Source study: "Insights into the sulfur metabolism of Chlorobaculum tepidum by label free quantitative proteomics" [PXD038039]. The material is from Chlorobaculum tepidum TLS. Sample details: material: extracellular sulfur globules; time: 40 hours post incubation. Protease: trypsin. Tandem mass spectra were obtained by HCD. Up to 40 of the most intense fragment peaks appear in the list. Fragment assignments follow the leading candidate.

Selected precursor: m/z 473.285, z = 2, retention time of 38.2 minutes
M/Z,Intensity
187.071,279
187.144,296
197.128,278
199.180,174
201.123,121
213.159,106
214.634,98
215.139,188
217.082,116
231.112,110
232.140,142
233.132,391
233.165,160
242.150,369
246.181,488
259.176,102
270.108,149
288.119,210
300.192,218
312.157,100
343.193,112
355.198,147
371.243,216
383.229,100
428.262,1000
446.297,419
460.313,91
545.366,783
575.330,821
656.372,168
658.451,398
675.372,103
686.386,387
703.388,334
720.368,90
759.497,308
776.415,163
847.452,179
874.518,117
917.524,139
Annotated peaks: 246.181 is y2 +VK, 446.297 is y4 +SI, 545.366 is y5 +V, 658.451 is y6 +L, 759.497 is y7 +T, 874.518 is y8 +D, 187.071 is b2 +AD, 288.119 is b3 +T, 215.139 is y4-NH3^2, 371.243 is y7-H2O^2, 270.108 is b3-H2O, 300.192 is int LVS
Call: ADTLVSIVK - 0.99
Modifications: none; Chemical formula: C42H76N10O14; Theoretical neutral mass: 944.5542 Da; Matched intensity: 37%; Cleavages seen: 6 of 8; Measured neutral mass: 944.555 Da; Stretches of unproven order: S6-I7, V8-K9